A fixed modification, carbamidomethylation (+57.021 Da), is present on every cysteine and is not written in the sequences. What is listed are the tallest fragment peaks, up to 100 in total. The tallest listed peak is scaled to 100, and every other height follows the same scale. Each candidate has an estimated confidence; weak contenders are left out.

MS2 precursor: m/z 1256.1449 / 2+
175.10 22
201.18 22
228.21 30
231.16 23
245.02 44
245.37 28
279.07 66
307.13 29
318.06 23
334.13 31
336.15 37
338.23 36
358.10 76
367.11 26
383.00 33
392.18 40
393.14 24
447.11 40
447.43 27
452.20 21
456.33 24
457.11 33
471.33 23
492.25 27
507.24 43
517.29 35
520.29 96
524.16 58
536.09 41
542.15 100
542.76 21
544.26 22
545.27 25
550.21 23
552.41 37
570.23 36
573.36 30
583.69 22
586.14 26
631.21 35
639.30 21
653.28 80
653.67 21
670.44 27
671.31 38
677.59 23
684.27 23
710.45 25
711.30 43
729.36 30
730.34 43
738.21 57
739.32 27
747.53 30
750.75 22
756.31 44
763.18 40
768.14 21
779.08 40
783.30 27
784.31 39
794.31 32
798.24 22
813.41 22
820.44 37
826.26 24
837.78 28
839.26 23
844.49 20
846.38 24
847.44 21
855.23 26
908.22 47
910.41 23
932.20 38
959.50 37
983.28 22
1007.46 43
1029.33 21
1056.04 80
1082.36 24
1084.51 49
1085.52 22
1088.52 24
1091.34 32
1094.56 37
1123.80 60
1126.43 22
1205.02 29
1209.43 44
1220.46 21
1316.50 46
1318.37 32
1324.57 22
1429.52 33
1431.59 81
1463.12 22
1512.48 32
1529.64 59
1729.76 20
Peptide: [Gln->pyro-Glu]-QLSDDEIAQVIDEIIVQVGASSAK
Confidence: 0.99
Monoisotopic mass: 2510.2752 Da
Share of listed intensity explained: 21%
Bond coverage: 12 of 23
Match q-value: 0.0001
Source protein: GatB/Yqey (Tery_0596, Q118N4)
Location: 97-120
Organism: Trichodesmium erythraeum
Stretches of unproven order: Q1-D5, D12-I14, Q17-V18, G19-A20, S21-K24
Identified fragments: y4 392.18; y6 +GA 520.29; y8 +QV 747.53; y9 +V 846.38; y10 +I 959.50; y13 +DEI 1316.50; y14 +I 1429.52; b5 542.15; b6 +E 671.31; b7 +I 784.31; b8 +A 855.23; b9 +Q 983.28; b10 +V 1082.36; y2-NH3 201.18; b5-H2O 524.16; b6-H2O 653.28

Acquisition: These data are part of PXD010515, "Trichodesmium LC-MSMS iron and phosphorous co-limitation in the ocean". The sample was taken from Trichodesmium erythraeum IMS101. Sample details: strain: IMS101. Peptides were generated by digestion with trypsin. The experiment used Orbitrap Fusion as its mass spectrometer. Fragment masses are of low resolution, good to about 0.5 m/z.